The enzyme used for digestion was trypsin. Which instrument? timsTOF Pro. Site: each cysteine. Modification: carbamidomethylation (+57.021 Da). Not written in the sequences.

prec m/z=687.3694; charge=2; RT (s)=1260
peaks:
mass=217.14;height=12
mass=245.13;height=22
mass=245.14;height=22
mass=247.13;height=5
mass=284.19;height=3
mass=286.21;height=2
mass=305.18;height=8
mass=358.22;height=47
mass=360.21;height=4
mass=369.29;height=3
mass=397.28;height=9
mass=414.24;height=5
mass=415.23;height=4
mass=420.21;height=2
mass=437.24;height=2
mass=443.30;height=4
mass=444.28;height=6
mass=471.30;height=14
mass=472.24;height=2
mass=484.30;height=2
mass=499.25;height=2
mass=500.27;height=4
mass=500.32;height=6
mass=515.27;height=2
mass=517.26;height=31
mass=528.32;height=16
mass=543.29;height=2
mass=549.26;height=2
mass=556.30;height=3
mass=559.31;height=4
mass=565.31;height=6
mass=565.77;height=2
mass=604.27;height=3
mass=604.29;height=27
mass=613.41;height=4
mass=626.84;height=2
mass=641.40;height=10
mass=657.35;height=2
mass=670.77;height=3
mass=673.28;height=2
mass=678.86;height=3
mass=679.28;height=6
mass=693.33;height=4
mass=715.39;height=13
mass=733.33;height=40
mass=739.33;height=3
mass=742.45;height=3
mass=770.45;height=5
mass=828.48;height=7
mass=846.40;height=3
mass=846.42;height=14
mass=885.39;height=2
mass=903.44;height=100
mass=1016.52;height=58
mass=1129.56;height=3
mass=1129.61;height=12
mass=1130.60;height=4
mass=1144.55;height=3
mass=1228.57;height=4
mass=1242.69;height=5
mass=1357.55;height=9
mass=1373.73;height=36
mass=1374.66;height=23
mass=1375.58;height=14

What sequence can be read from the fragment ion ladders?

Since the precursor at m/z 687.3694 has charge 2+, its neutral mass is 1372.724 Da.

y fragments, read from the C-terminus, starting with one water and one proton (19.018):
y(n) 305.18: +286.16 = an unassigned stretch
y(n) 420.21: +115.03 = D
y(n) 517.26: +97.05 = P
y(n) 604.29: +87.03 = S
y(n) 733.33: +129.04 = E
y(n) 846.42: +113.09 = L/I
y(n) 903.44: +57.02 = G
y(n) 1016.52: +113.08 = L/I
y(n) 1129.61: +113.09 = L/I
y(n) 1242.69: +113.08 = L/I
Step from the final y ion to the whole peptide (MH+): 131.04 = M

Starting from a proton (1.007), the b series reads from the N-terminus:
b2 245.13: +244.12 = a gap, perhaps F + P, or L/I + M
b3 358.22: +113.09 = L/I
b4 471.30: +113.08 = L/I
b5 528.32: +57.02 = G
b6 641.40: +113.08 = L/I
b7 770.45: +129.05 = E

These singly charged ions give only part of the sequence: MLLLGLESPD<286.16>. Each L may be isoleucine.

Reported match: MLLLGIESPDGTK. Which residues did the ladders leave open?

Gap 286.16 -> GTK (286.164)
Whole peptide: calculated 1372.727 Da, measured 1372.724.

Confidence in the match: 99%
Annotation: 305.18 -> y3, 420.21 -> y4, 517.26 -> y5, 604.29 -> y6, 733.33 -> y7, 846.42 -> y8, 903.44 -> y9, 1016.52 -> y10, 1129.61 -> y11, 565.31 -> y11^2, 1242.69 -> y12, 245.13 -> b2, 358.22 -> b3, 471.30 -> b4, 528.32 -> b5, 641.40 -> b6, 770.45 -> b7, 499.25 -> y5-H2O, 556.30 -> y11-H2O^2, 217.14 -> a2, 443.30 -> a4, 500.32 -> a5, 613.41 -> a6, 742.45 -> a7, 678.86 -> precursor-NH3^2, 1373.73 -> precursor, 397.28 -> LLLG internal